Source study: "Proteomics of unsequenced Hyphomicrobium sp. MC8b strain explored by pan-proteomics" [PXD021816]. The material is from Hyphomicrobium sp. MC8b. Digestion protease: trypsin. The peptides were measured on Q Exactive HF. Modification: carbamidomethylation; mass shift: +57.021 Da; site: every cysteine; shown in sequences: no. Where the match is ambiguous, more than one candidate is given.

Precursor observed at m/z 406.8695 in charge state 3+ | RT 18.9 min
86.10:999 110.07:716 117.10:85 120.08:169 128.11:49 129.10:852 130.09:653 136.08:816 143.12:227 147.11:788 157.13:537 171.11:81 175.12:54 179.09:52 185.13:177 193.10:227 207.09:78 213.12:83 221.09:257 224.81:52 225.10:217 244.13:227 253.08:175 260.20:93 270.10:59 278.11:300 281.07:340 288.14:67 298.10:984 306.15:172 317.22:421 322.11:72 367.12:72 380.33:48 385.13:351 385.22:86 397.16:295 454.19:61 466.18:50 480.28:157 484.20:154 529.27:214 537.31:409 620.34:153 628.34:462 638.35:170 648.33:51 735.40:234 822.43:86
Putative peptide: VCHSPTGYGLK - 0.99
Modifications: only the fixed ones
Calculated monoisotopic mass: 1217.5863 Da
Error: +0.3 ppm
Matched intensity: 75%
Cleavages seen: 8 of 10
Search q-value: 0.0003
Precursor neutral mass: 1217.587 Da
Order not fixed by the main ion series: V1-H3
Peak assignments: immonium L/I 86.10, immonium H 110.07, y1-H2O 129.10, y1-NH3 130.09, immonium Y 136.08, GL-CO internal 143.12, y1 147.11, GL internal 171.11, GY-CO internal 193.10, HS-H2O internal 207.09, GY internal 221.09, HS internal 225.10, y2 260.20, CH-CO internal 270.10, GYG internal 278.11, CH internal 298.10, y3 317.22, CHS-H2O internal 367.12, CHS internal 385.13, b3 397.16, b4-H2O 466.18, y4 480.28, b4 484.20, y5 537.31, y6-H2O 620.34, y6 638.35, y7 735.40, y8 822.43